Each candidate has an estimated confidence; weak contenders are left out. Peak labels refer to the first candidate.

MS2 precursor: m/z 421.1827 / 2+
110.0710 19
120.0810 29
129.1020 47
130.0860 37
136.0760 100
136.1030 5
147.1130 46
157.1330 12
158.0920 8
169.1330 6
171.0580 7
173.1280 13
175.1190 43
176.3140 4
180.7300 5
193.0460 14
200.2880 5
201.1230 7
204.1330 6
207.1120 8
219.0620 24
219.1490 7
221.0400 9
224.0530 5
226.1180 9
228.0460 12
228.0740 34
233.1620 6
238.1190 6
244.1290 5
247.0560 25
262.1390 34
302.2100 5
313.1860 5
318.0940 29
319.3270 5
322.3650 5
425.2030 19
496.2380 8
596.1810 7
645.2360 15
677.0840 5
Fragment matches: 147.1130 [y1]; 262.1390 [y2]; 425.2030 [y3]; 496.2380 [y4]; 645.2360 [y5]; 129.1020 [y1-H2O]; 130.0860 [y1-NH3]; 244.1290 [y2-H2O]; 169.1330 [a2]; 318.0940 [internal PC[+45.9877]A]; 596.1810 [internal PC[+45.9877]AYD]; 136.0760 [imm. Y]
Best hit: VPC[+45.9877]AYDK 98%
Calculated monoisotopic mass: 840.3510 Da | Precursor error: -0.2 ppm | Backbone bonds with an ion: 5 of 6 | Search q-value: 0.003 | Source protein: Crk-like protein (CRKL, P46109) | Residues: 247-253 | Organism: Homo sapiens | Order taken from the database: V1-P2

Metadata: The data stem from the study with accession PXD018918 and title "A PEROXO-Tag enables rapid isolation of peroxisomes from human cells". The sample was prepared from Homo sapiens. The study introduces a peroxisome-targeted 3XHA epitope tag (PEROXO-Tag) and an anti-HA immunoprecipitation workflow for rapid isolation of peroxisomes from HEK293T cells, characterised by proteomics. Conditions of this sample: strain: HEK293T; material: whole-cell lysate; extract: none (whole-cell digest); pool: Control-PEROXO and HA-PEROXO cells combined, high pH fractionated. Enzyme: trypsin. The peptides were measured on Q Exactive HF-X.